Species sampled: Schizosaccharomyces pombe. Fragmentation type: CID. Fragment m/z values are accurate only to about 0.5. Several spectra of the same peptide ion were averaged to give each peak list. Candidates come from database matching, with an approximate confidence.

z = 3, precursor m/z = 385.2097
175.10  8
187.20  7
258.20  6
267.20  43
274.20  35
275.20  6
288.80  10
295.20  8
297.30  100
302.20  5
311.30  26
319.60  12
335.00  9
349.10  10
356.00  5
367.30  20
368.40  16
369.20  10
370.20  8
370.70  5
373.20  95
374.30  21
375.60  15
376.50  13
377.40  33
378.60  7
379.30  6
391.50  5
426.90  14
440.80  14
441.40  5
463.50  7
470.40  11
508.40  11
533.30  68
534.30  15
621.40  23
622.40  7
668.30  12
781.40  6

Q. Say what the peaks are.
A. 175.10 [y1 +R], 274.20 [y2 +V], 373.20 [y3 +V], 187.20 [y3++], 533.30 [y4 +C[+57.0215]], 267.20 [y4++], 508.40 [b5], 621.40 [b6 +L], 311.30 [b6++], 781.40 [b7 +C[+57.0215]], 391.50 [b7++], 440.80 [b8++ +V], 302.20 [b6-H2O++], 379.30 [precursor-H2O+++], 374.30 [y3 isotope], 534.30 [y4 isotope], 622.40 [b6 isotope]

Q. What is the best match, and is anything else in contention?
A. ALHDALC[+57.0215]VVR (99%)

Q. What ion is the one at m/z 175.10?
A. The m/z 175.10 peak is y1, meaning the last residue (R), charge 1+.

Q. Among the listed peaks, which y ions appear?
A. y1, y2, y3 and y4.

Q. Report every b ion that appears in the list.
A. b5, b6, b7 and b8.

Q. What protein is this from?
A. T-complex protein 1 subunit epsilon (cct5, Q9UTM4), residues 403 to 412.